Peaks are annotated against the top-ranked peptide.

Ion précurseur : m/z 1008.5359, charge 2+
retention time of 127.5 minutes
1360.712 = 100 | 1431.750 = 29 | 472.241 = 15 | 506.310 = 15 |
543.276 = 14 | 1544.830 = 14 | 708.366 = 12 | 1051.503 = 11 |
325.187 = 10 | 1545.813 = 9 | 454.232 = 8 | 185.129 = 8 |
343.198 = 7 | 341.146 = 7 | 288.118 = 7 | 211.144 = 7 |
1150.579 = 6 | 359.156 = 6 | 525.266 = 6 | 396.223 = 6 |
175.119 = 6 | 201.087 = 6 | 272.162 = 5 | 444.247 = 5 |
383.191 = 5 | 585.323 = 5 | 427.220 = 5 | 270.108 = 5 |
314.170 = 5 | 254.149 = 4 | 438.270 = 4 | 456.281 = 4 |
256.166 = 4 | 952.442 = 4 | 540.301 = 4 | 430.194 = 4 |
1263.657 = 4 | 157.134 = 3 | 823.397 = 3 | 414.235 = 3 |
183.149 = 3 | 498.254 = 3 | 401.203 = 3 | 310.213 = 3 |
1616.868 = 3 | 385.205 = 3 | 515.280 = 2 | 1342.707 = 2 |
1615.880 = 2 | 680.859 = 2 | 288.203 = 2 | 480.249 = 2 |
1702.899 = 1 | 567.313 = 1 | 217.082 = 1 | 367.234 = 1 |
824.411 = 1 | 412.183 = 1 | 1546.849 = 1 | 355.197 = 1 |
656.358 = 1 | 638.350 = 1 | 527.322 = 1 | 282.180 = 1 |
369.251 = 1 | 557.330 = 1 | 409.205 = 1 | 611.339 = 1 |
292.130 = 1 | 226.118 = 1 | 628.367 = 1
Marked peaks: 157.13 -> a(2) | 175.12 -> y(1) | 183.15 -> int(PL-CO) | 185.13 -> b(2) | 201.09 -> int(AE) | 211.14 -> int(PL) | 217.08 -> int(ES) | 254.15 -> int(SAL-H2O) | 256.17 -> int(ALA) | 270.11 -> int(AES-H2O) | 272.16 -> int(SAL) | 282.18 -> int(LAP) | 288.12 -> int(AES) | 288.20 -> y(2) | 310.21 -> int(PLV) | 314.17 -> b(3) | 343.20 -> int(SALA) | 359.16 -> int(AESA) | 383.19 -> b(4)-H2O | 401.20 -> b(4) | 444.25 -> a(5) | 454.23 -> b(5)-H2O | 472.24 -> b(5) | 506.31 -> y(4) | 557.33 -> a(6) | 567.31 -> b(6)-H2O | 585.32 -> b(6) | 628.37 -> a(7) | 638.35 -> b(7)-H2O | 656.36 -> b(7) | 680.86 -> y(12)(2+) | 708.37 -> y(6) | 823.40 -> y(7) | 952.44 -> y(8) | 1051.50 -> y(9) | 1150.58 -> y(10) | 1263.66 -> y(11) | 1342.71 -> y(12)-H2O | 1360.71 -> y(12) | 1431.75 -> y(13) | 1544.83 -> y(14) | 1615.88 -> y(15) | 1702.90 -> y(16)
Assignment: IAESALAPLVVEDSDAFLR 99%
Molecular formula: C90H146N22O30
Calculated mass: 2015.0575 Da
Precursor mass error: -0.1 ppm
Explained intensity: 77%
Protein match: Aldehyde dehydrogenase, putative (SPO2608, Q5LQ87)
Organism: Ruegeria pomeroyi
Precursor neutral mass: 2015.057 Da

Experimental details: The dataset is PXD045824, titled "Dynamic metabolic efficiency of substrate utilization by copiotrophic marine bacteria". Species listed for the study: Alteromonas macleodii and Ruegeria pomeroyi DSS-3. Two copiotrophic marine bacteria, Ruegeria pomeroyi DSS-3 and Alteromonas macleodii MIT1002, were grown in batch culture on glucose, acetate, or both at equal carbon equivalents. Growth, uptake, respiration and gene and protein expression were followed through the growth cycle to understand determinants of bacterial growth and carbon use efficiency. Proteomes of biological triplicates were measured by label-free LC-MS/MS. Sample details: strain: DSS-3; material: cells; medium: acetate. The proteins had been digested by trypsin. For these measurements the instrument was Orbitrap Fusion.